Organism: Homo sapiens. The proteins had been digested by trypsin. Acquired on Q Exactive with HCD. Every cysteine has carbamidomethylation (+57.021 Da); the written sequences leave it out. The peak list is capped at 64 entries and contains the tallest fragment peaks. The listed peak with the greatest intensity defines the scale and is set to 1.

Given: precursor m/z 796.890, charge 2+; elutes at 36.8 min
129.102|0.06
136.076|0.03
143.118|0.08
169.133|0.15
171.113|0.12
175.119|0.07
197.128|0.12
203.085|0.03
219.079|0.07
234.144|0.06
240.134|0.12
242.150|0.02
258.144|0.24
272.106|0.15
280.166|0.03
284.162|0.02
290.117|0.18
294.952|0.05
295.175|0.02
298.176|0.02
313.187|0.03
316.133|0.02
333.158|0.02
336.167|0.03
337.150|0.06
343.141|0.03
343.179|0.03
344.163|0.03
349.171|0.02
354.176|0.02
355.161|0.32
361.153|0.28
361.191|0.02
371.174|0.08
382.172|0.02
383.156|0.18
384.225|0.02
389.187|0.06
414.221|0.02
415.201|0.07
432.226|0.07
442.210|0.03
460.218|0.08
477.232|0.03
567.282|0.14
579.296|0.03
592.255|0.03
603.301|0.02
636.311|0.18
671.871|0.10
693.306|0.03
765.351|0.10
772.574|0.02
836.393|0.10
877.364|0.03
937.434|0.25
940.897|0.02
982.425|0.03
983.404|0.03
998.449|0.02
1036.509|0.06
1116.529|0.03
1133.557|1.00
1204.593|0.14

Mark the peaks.
143.12 [a2] | 169.13 [internal-PV-CO] | 171.11 [b2] | 175.12 [y1] | 197.13 [internal-PV] | 203.09 [internal-MA] | 219.08 [internal-SM] | 240.13 [b3-H2O] | 258.14 [b3] | 272.11 [internal-ASM-H2O] | 280.17 [internal-PVT-H2O] | 290.12 [internal-ASM] | 298.18 [internal-PVT] | 333.16 [internal-GFQ] | 361.15 [internal-ASMA] | 361.19 [a4] | 371.17 [b4-H2O] | 389.19 [b4] | 432.23 [y3] | 442.21 [b5-H2O] | 460.22 [b5] | 567.28 [y10++] | 579.30 [y4] | 636.31 [y5] | 765.35 [y6] | 836.39 [y7] | 937.43 [y8] | 1036.51 [y9] | 1116.53 [y10-NH3] | 1133.56 [y10] | 1204.59 [y11]

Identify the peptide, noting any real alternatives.
VASMAPVTAEGFQER
How sure: high, 99%

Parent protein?
Cytoplasmic 60S subunit biogenesis factor ZNF622 (ZNF622, Q969S3), residues 36 to 50.